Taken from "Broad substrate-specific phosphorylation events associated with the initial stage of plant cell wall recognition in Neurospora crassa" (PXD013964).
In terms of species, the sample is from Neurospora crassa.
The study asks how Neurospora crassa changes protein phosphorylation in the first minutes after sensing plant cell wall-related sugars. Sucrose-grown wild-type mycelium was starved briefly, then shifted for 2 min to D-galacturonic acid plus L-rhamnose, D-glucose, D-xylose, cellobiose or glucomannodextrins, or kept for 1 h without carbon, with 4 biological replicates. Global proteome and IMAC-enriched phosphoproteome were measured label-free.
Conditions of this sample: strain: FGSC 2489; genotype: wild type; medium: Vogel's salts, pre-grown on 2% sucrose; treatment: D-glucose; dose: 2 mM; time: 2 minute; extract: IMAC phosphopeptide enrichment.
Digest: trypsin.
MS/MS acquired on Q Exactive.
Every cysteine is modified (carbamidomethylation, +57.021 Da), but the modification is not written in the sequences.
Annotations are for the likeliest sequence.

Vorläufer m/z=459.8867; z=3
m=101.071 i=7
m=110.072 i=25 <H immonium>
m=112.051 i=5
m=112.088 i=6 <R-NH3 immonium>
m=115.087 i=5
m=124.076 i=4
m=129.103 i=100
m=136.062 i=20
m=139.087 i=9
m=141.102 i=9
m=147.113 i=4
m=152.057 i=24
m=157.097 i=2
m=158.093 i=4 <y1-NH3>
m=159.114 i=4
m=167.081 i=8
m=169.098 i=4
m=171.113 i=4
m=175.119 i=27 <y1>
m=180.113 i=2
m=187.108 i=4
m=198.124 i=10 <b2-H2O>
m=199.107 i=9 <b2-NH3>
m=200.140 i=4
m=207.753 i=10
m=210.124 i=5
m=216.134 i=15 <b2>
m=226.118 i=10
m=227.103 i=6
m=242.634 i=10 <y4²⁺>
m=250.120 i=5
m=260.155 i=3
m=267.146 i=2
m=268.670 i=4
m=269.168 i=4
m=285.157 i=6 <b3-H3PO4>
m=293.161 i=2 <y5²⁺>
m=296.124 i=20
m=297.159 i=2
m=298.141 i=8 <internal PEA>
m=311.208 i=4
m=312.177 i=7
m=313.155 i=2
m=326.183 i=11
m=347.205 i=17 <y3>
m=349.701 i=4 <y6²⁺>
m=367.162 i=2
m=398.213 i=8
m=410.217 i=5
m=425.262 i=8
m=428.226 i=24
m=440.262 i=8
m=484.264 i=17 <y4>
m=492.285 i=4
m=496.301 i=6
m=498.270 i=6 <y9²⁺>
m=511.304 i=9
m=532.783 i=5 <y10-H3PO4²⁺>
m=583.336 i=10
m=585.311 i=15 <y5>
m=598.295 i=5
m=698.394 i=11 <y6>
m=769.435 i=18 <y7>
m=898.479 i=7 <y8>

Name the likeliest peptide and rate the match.
SKS[+79.9663]PEALTHATR
Reliability: 98%

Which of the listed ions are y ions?
y1, y3, y4, y5, y6, y7, y8 and y9.

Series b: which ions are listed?
b2.